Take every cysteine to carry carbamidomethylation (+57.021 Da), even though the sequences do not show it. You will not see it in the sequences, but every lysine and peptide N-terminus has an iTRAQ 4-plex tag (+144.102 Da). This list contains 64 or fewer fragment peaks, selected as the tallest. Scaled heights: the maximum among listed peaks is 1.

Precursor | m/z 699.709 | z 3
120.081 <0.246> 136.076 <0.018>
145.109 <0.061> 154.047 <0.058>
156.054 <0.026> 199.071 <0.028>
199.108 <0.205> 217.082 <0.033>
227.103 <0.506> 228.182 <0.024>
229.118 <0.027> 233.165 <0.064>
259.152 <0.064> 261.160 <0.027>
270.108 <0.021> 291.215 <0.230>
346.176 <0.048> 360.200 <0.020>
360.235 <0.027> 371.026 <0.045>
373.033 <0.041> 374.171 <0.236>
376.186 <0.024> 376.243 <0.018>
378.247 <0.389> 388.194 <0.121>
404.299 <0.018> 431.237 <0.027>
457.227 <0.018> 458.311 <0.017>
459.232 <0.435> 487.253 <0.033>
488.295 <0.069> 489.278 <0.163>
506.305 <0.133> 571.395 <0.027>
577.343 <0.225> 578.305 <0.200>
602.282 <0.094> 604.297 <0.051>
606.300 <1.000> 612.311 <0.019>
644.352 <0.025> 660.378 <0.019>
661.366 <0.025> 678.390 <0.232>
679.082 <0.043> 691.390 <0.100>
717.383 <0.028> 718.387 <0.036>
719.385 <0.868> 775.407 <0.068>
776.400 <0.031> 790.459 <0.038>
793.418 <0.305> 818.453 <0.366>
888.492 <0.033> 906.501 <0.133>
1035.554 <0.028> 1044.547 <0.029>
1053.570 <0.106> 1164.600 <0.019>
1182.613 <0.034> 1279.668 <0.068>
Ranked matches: {"NEAFLVPEFLDTAQSK": "very high"}
Mods: only the fixed ones
Chemical formula: C90[13C]6H149N21[15N]2O29
Calculated mass: 2096.1034 Da
Intensity explained: 92%
Backbone bonds with an ion: 15 of 15
Source protein: Thioredoxin domain-containing protein 2 (Txndc2, Q6P902)
Taxon: Mus musculus
Observed mass: 2096.105 Da
Order not shown by the fragments: none
What each peak is:
y(1): 291.215
y(2): 378.247
y(3): 506.305
y(4): 577.343
y(5): 678.390
y(6): 793.418
y(7): 906.501
y(8): 1053.570
y(9): 1182.613
y(10): 1279.668
b(1): 259.152
b(2): 388.194
b(3): 459.232
b(4): 606.300
b(5): 719.385
b(6): 818.453
b(8): 1044.547
y(2)-H2O: 360.235
y(3)-H2O: 488.295
y(3)-NH3: 489.278
y(5)-H2O: 660.378
y(5)-NH3: 661.366
y(6)-H2O: 775.407
y(7)-H2O: 888.492
y(8)-H2O: 1035.554
y(9)-H2O: 1164.600
a(2): 360.200
a(3): 431.237
a(4): 578.305
a(5): 691.390
a(6): 790.459
int. DT-H2O: 199.071
int. PE-CO: 199.108
int. DT: 217.082
int. PE: 227.103
int. LD: 229.118
int. FL-CO: 233.165
int. FL: 261.160
int. PEF: 374.171
int. FLD: 376.186
int. PEFL: 487.253
int. PEFLD: 602.282
immonium F: 120.081
intact tag: 145.109

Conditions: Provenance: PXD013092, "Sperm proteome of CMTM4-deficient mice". Species sampled: Mus musculus. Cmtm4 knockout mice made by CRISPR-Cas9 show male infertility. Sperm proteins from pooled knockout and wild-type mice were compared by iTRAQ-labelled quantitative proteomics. Sample details: material: sperm; itraq mix: Cmtm4 knockout and wild type. The protease used was trypsin. Note that the instrument was Q Exactive.